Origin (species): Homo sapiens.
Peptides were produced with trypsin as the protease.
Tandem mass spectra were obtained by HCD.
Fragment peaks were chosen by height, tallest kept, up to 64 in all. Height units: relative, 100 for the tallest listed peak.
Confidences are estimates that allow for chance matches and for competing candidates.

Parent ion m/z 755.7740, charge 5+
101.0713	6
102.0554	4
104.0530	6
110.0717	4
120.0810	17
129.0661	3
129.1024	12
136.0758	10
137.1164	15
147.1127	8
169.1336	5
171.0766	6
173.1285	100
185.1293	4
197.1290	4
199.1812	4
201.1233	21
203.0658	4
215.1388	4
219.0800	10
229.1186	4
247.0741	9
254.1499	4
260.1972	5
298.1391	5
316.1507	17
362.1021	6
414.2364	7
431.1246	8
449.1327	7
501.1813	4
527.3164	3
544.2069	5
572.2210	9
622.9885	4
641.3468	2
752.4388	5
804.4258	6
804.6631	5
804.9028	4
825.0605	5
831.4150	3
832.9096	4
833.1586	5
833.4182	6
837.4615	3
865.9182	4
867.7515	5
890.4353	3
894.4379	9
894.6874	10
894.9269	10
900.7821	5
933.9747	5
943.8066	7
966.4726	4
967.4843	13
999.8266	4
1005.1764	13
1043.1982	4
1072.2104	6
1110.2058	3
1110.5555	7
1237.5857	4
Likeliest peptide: SLDMDSIIAEVKAQYEDIANRSRAEAESMYQIK
Probability: 0.90
Alternative assignments: nothing close
PTMs: none
Calculated monoisotopic mass: 3773.8240 Da
Mass error: +2.5 ppm
Observed mass: 3773.834 Da
Annotated peaks:
y1 +K: 147.1127
y2 +I: 260.1972
y16^2: 933.9747
y16^3: 622.9885
y21^3: 825.0605
y22^3 +K: 867.7515
y23^3 +V: 900.7821
y24^3 +E: 943.8066
y25^3 +A: 967.4843
y26^3 +I: 1005.1764
y29^3 +DSI: 1110.2058
b2 +SL: 201.1233
b3 +D: 316.1507
b15^2: 832.9096
y1-H2O: 129.1024
y14-NH3^2: 833.4182
b3-H2O: 298.1391
b5-H2O: 544.2069
a2: 173.1285
internal IA: 185.1293
internal DS: 203.0658
internal SM: 219.0800
internal LD: 229.1186
internal DM: 247.0741
internal DMD: 362.1021
internal DMDS: 449.1327
imm Q: 101.0713
imm E: 102.0554
imm M: 104.0530
imm Y: 136.0758